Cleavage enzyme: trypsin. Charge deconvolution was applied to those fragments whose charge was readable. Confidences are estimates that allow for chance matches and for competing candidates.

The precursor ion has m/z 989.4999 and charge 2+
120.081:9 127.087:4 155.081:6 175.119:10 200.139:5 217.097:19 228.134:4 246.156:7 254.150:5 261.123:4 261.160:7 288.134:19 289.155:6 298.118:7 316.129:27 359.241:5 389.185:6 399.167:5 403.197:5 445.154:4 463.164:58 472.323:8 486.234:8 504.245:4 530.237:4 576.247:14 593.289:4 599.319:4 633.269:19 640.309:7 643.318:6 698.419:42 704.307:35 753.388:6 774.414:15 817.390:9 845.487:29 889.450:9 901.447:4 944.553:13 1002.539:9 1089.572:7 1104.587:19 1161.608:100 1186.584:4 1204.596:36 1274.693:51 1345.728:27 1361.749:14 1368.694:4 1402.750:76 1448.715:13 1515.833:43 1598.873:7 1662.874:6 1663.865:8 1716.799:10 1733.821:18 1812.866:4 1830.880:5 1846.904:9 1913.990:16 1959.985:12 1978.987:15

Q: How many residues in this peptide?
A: A total of 19 residues.

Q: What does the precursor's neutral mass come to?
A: Neutral mass: 1976.985 Da; formula: (m/z − 1.00728) × 2.

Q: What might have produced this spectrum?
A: GPVENLAAHLSDPFGNNLL, 90%

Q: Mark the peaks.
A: b(12) (1204.596); b(17) (1733.821); y(7) (774.414); b(14) (1448.715); b(17)-NH3 (1716.799); b(9) (889.450); b(18) (1846.904); Imm-F (120.081); b(10) (1002.539); b(11) (1089.572); b(2) (155.081); b(3) (254.150); b(6)-NH3 (593.289); b(12)-H2O (1186.584); a(2) (127.087); y(13) (1368.694)

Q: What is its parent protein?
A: Chlorophyll a-b binding protein, chloroplastic (LOC104230300, A0A1U7WVM1, Nicotiana sylvestris), residues 254 to 272; the same sequence is also encoded elsewhere (other genes: 1).

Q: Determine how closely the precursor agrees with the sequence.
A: Against the calculated m/z of 989.5051, the error is -5.2 ppm.

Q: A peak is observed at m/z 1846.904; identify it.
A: What appears at m/z 1846.904 is b(18), namely the first 18 residues (GPVENLAAHLSDPFGNNL), charge 1+.